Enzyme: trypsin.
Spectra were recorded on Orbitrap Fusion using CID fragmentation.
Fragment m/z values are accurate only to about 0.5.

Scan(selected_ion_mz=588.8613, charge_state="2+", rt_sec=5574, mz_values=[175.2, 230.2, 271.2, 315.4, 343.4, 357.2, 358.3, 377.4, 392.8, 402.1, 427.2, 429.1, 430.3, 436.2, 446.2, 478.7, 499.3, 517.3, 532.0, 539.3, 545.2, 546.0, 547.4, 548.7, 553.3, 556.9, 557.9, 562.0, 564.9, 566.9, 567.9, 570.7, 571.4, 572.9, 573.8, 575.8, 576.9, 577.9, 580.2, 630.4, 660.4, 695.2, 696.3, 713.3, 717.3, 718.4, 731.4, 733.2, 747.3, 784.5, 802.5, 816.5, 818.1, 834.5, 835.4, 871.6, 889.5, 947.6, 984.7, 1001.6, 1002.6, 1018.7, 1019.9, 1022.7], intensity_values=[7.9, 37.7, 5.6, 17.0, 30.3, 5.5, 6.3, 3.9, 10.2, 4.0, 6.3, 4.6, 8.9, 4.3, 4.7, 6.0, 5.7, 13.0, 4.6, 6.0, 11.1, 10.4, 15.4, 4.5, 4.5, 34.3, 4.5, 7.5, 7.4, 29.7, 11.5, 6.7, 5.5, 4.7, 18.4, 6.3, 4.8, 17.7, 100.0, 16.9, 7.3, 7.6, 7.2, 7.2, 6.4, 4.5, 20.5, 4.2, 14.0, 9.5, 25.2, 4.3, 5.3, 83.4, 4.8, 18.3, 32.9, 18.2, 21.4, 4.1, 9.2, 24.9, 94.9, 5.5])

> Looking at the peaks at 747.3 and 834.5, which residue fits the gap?
A difference of 87.2 is observed; it matches serine (S), residue mass 87.0.

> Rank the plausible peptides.
(tmt)-ISSLTASLR, very high, 99%

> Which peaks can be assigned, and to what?
175.2: y1+
446.2: y4+
547.4: y5+
660.4: y6+
747.3: y7+
834.5: y8+
343.4: b1+
430.3: b2+
517.3: b3+
630.4: b4+
731.4: b5+
802.5: b6+
889.5: b7+
1002.6: b8+
271.2: y2-NH3+
357.2: y3-H2O+
358.3: y3-NH3+
816.5: y8-H2O+
499.3: b3-H2O+
784.5: b6-H2O+
871.6: b7-H2O+
315.4: a1+
580.2: p-H2O++
835.4: y8+ iso1